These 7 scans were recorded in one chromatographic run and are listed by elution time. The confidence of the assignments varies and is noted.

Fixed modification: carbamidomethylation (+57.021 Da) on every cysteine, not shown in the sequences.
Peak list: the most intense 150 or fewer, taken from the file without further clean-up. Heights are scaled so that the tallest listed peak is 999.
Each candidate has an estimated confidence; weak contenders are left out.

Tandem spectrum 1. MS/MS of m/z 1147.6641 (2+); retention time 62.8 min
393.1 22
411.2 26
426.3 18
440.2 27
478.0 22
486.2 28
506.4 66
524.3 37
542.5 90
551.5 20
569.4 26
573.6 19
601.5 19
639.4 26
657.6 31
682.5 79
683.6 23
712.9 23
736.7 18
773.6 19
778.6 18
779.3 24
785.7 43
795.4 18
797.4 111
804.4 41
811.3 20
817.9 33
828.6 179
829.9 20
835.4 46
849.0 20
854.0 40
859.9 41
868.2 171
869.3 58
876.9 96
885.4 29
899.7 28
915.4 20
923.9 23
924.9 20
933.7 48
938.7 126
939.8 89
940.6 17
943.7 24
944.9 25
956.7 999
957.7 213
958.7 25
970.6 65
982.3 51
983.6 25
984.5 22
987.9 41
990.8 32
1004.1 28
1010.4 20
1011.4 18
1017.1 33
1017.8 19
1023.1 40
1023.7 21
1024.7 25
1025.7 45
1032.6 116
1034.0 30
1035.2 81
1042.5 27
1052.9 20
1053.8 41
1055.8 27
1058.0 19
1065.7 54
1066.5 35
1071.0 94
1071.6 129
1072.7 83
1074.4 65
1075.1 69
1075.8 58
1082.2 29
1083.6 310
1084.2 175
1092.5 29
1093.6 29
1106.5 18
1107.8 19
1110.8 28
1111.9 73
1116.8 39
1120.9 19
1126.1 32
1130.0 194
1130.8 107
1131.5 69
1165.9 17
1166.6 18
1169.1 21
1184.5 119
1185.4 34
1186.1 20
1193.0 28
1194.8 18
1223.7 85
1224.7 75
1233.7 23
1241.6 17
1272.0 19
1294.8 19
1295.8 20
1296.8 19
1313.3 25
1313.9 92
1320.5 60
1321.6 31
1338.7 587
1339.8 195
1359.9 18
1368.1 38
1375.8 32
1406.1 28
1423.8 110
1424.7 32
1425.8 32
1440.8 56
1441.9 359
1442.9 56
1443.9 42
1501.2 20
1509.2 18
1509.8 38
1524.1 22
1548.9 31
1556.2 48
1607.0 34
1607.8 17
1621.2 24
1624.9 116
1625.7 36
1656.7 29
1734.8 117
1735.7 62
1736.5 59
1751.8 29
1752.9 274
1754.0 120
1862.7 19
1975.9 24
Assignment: ILTTLPVDKEIN[Deamidated]GNGAGIAIRK
Assignment confidence: 0.98
Lower-ranked matches: none close
Backbone bonds with an ion: 9 of 21
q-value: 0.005
Residues the ladder does not order: I1-L5, V7-D8, G15-K22
Fragment matches: y10 at 956.7; b12 at 1338.7; y14 at 1441.9; y17 at 1752.9; y10 M+1 at 957.7; b12 M+1 at 1339.8; y16^2 at 828.6; y17-18^2 at 868.2; y11 at 1071.6; y10-18 at 938.7; y17 M+1 at 1754.0; y12 at 1184.5; y14-18 at 1423.8; y17^2 at 876.9; y13 at 1313.9; b5 at 542.5; y10-18 M+1 at 939.8; b11 at 1223.7; y11 M+1 at 1072.7; b11 M+1 at 1224.7; y14 M+1 at 1442.9; b8-18 at 835.4; b14 at 1509.8; b5-18 at 524.3; y12 M+1 at 1185.4; b15-18 at 1548.9; y9 at 899.7; b10 at 1110.8; y13-18 at 1295.8

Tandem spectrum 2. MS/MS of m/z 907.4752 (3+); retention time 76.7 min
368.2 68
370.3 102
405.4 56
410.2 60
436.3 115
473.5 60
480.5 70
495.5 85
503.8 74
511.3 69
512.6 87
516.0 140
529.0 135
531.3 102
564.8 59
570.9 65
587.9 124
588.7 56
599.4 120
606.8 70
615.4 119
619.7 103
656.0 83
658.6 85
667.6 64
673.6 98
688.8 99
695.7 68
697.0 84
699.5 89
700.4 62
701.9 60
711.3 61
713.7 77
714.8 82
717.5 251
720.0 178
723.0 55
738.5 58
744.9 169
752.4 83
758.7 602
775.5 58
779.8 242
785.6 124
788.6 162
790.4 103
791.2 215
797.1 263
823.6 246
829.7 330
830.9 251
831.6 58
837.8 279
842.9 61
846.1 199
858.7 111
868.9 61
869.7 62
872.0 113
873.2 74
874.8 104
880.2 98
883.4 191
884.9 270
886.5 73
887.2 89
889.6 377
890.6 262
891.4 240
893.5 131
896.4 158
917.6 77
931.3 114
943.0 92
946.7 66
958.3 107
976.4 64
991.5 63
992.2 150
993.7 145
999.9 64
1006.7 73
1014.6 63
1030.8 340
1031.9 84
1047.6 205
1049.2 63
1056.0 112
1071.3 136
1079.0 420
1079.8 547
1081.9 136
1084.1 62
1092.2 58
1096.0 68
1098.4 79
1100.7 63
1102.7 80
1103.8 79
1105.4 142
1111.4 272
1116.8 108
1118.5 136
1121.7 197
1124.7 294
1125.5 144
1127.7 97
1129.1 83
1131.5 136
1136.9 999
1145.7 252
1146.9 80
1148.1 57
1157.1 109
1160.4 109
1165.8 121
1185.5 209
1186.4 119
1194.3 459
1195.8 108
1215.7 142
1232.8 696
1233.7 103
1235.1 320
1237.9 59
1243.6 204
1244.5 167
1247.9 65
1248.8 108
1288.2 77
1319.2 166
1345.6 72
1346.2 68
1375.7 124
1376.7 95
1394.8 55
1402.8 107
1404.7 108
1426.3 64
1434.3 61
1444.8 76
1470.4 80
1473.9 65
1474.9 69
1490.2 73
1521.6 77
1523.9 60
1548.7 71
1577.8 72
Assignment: AYVDN[Deamidated]GNKLAAEAGLSDLSLEDVVKK
Assignment confidence: 0.85
Lower-ranked matches: AYVDNGN[Deamidated]KLAAEAGLSDLSLEDVVKK - 0.10
The peaks do not settle the modification site.
Backbone bonds with an ion: 14 of 25
Residues the ladder does not order: A1-Y2, G6-A10, A11-E12, S19-L20, E21-D22, V23-K26
Fragment matches, taking the likeliest candidate: y22^2 at 1136.9; y11 at 1232.8; y23^2 at 1194.3; y21^2 at 1079.0; y9 at 1030.8; y24^3 at 829.7; b22^2 at 1124.7; y16^2 at 837.8; y10 at 1145.7; y6 at 717.5; b10 at 1047.6; b17^2 at 846.1; b15^2 at 744.9; b16^2 at 788.6; y19^2 or b20-18^2 at 993.7; b14 at 1375.7; y13 at 1402.8; y11 M+1 at 1233.7; y12^2 at 673.6; y10-18 or y22-18^2 at 1127.7; b14 M+1 at 1376.7; y6-18 at 699.5; y9 M+1 at 1031.9; y10 M+1 at 1146.9; y8 at 917.6; y14 M+1 at 1474.9; y14 at 1473.9; b11-18 at 1100.7; y4 at 473.5

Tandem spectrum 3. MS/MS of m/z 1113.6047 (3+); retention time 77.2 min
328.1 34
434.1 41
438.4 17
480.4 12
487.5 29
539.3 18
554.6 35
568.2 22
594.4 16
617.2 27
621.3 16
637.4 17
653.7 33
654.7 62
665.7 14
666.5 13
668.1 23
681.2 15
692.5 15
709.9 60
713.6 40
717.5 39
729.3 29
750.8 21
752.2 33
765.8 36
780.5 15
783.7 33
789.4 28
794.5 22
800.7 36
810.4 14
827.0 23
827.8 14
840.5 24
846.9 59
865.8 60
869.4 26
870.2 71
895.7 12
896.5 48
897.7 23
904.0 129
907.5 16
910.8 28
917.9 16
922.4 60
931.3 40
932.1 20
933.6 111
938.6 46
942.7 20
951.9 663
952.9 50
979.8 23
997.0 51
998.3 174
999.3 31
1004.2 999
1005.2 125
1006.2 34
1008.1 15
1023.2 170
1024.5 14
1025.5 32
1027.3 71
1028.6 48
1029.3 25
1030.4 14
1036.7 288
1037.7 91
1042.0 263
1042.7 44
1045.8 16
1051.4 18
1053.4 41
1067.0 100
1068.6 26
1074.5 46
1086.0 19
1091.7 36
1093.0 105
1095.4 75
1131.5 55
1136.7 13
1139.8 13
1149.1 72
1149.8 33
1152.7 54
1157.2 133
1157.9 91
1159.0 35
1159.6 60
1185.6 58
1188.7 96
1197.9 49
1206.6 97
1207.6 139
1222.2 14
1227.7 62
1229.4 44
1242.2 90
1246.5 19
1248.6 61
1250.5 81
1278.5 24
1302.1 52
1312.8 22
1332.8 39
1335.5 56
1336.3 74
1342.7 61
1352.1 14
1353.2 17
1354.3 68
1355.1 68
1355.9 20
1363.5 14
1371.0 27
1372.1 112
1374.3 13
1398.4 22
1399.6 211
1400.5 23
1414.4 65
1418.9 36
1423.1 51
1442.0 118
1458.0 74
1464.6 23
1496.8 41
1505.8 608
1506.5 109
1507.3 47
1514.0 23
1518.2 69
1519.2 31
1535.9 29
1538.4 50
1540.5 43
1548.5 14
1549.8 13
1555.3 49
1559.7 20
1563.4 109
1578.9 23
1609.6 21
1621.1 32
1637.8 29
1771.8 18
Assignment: TLLPDGGEAAVLQGLPSSTPAVERLN[Deamidated]GFKDGVK with an M+1 precursor
Assignment confidence: 0.90
Lower-ranked matches: none close
Backbone bonds with an ion: 7 of 32
Residues the ladder does not order: T1-L2, P4-D5, E8-A10, L12-L15, P16-K33
Fragment matches: y30^3 at 1004.2; y18^2 at 951.9; y30^2 at 1505.8; y31^3 at 1042.0; y28^2 at 1399.6; y23^2 at 1207.6; y28^3 at 933.6; y22^2 at 1157.9; y26^2 at 1342.7

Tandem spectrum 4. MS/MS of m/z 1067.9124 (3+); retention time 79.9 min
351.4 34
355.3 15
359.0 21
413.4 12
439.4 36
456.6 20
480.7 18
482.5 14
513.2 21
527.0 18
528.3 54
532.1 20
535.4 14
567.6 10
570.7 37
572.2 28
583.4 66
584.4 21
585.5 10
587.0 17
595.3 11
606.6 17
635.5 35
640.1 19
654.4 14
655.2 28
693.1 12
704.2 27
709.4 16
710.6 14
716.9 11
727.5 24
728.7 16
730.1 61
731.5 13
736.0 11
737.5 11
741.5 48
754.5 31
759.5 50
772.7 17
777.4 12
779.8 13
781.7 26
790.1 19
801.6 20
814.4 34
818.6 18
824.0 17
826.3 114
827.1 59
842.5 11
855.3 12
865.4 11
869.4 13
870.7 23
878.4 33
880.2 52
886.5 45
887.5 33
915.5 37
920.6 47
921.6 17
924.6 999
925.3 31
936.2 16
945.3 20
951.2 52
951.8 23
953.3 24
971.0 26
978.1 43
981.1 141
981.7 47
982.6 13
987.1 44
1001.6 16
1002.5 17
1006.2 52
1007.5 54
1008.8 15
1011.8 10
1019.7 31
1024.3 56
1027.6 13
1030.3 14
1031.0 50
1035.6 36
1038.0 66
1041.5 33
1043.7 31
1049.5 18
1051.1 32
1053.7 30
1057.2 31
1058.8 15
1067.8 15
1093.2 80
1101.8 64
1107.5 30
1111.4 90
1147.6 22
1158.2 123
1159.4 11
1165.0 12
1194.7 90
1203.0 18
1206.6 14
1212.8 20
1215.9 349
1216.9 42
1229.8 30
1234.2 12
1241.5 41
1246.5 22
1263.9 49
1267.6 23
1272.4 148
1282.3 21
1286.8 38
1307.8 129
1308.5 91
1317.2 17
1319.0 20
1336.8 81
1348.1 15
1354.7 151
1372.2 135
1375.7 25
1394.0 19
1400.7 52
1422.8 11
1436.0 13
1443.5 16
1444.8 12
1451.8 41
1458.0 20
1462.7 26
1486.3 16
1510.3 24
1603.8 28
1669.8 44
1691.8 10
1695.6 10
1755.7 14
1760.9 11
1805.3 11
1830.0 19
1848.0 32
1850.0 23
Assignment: GQTDGEAIDLQLIPVGSGAGKPGAVEPAKLEIA
Assignment confidence: 0.99
Lower-ranked matches: none close
Backbone bonds with an ion: 12 of 32
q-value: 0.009
Residues the ladder does not order: G1-D4, D9-L10, Q11-L12, G16-K21, P22-E26, P27-A33
Fragment matches: y20^2 at 924.6; y25^2 at 1215.9; b13 at 1354.7; y26^2 at 1272.4; y21^2 at 981.1; y28^2 at 1372.2; y27^2 at 1307.8; y18^2 at 826.3; y12 at 1194.7; b11-17 at 1111.4; b13-18 at 1336.8; y23^2 at 1101.8; y29^2 at 1400.7; y7 at 741.5; b12 at 1241.5; b14 at 1451.8; y20 at 1848.0

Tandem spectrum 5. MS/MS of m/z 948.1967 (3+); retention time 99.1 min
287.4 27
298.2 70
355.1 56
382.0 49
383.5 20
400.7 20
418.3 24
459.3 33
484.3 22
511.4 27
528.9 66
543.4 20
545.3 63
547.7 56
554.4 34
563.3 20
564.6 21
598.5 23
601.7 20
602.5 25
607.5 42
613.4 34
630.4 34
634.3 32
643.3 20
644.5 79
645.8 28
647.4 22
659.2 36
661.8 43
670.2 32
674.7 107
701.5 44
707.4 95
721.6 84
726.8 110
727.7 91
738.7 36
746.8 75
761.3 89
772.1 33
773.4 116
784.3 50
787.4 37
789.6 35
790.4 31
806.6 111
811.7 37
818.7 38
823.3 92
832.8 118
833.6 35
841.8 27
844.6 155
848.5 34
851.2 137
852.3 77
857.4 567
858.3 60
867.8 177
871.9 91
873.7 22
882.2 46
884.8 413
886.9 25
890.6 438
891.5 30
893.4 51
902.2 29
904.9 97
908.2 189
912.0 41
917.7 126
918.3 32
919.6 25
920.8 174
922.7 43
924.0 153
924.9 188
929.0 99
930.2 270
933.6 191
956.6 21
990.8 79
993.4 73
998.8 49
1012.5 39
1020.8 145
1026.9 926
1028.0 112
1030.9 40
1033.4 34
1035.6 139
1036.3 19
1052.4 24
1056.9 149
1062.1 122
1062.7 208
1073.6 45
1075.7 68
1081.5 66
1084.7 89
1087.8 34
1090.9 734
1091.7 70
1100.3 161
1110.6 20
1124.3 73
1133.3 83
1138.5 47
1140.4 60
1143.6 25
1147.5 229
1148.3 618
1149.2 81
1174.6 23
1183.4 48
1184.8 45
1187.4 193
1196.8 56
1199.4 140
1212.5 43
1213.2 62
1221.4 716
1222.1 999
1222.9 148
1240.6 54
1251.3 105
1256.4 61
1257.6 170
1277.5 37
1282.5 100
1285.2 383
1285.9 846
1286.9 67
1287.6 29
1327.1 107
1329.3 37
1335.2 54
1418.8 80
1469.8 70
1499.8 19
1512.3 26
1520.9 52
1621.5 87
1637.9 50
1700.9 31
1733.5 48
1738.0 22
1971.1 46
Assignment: TAVGAFN[Deamidated]GAFATVLAHELGAAVVKGALER with an M+1 precursor
Assignment confidence: 0.85
Lower-ranked matches: TAVGAFNGAFATVLAHELGAAVVKGALER with an M+2 precursor - 0.05
Deamidation and a 13C precursor both add about 1 Da.
Backbone bonds with an ion: 13 of 28
Residues the ladder does not order: T1-A2, F10-A11, T12-L14, A15-A21, V23-K24, G25-R29
Fragment matches, taking the likeliest candidate: y24^2 at 1222.1; y20^2 at 1026.9; y26^2 at 1285.9; y22^2 at 1090.9; y23^2 at 1148.3; y26^3 at 857.4; y27^3 at 890.6; y27-18^3 at 884.8; y25^2 at 1257.6; b22^2 at 1035.6; y18^2 at 917.7; y21^2 at 1062.1; b9-17 at 773.4; y15^2 at 761.3; y5 at 545.3; y27^2 at 1335.2; y15 at 1520.9; b21 at 1971.1

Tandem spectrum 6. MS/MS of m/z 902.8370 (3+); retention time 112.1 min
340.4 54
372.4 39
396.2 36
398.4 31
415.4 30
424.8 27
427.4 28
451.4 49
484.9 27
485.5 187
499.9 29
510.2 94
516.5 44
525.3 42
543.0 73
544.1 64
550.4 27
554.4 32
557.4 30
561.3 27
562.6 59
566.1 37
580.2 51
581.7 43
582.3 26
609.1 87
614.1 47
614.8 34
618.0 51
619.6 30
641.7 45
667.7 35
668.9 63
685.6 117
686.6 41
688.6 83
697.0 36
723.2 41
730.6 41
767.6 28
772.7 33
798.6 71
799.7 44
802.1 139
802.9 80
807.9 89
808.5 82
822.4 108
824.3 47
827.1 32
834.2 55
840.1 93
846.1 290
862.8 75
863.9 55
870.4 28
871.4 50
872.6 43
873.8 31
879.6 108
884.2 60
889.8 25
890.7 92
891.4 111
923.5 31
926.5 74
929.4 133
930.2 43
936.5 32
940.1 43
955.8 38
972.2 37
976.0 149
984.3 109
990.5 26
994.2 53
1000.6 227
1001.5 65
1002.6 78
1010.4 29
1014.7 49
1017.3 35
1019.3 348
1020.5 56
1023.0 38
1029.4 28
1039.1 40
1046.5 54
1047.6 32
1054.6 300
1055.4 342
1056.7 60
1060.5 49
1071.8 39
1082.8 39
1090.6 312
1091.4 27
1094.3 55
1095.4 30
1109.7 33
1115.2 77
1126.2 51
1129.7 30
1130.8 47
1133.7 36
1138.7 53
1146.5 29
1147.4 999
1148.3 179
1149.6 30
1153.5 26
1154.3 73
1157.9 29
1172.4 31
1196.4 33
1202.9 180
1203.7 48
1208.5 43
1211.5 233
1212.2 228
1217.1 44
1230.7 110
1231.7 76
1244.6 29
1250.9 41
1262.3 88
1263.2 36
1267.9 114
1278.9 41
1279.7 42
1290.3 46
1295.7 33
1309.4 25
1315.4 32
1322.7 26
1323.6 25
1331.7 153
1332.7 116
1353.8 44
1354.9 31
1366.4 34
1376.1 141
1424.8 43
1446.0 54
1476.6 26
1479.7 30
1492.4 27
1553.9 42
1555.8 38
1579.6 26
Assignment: no peptide assigned

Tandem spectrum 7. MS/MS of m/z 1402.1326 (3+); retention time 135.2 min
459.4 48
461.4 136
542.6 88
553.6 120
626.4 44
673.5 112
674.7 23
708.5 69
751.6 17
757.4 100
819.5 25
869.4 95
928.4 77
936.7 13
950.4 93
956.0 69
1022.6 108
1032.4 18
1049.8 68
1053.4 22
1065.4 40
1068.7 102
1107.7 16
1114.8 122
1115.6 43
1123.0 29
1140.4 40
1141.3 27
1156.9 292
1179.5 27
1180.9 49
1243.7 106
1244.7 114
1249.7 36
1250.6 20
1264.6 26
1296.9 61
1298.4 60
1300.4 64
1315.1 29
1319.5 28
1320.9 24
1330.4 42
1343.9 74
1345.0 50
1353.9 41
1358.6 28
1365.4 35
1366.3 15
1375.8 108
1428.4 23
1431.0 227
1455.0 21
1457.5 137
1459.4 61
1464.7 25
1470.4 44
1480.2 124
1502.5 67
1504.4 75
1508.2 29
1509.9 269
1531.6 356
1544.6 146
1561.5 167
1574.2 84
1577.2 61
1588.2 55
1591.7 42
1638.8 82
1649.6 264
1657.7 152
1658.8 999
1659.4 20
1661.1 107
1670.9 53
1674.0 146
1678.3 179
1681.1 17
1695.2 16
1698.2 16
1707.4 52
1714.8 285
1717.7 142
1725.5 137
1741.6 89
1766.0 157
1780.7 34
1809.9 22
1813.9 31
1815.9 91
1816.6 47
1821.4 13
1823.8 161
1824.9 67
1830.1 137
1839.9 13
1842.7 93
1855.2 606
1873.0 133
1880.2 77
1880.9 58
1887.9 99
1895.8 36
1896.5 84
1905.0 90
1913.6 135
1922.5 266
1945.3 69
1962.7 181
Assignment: LSNLQSMLPVLEAVVQ[Deamidated]TGKPLLIVAEDVEGEALATLVVNK with an M+2 precursor
Assignment confidence: 0.80
Lower-ranked matches: something else - 0.20
Fragment matches: y32^2 at 1658.8; y33^2 at 1714.8; b37^2 at 1922.5; y32-18^2 at 1649.6; b27^2 at 1431.0; b38-18^2 at 1962.7; b34^2 at 1766.0; y16 at 1657.7; b36^2 at 1873.0; b28^2 at 1480.2; y11 at 1114.8; y6 at 673.5; y12 at 1243.7; b7-17 at 757.4; y36^2 at 1887.9; b8-18 at 869.4; b10^2 at 542.6; y9 at 928.4; y4 at 459.4; y34^2 at 1780.7

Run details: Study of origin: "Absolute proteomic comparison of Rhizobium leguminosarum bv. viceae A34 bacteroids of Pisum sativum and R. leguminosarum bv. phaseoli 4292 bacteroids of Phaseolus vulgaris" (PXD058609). Bacteroids purified from nodules, proteins acetone-precipitated, reduced, alkylated, digested with trypsin/Lys-C, spiked with Hi3 Phos B standard; nanoACQUITY UPLC 100 min gradient, LTQ-Orbitrap. Experimental condition: material: root nodule bacteroids. The digest was prepared with trypsin. Measured on LTQ Orbitrap (CID). Fragment m/z values are accurate only to about 0.5.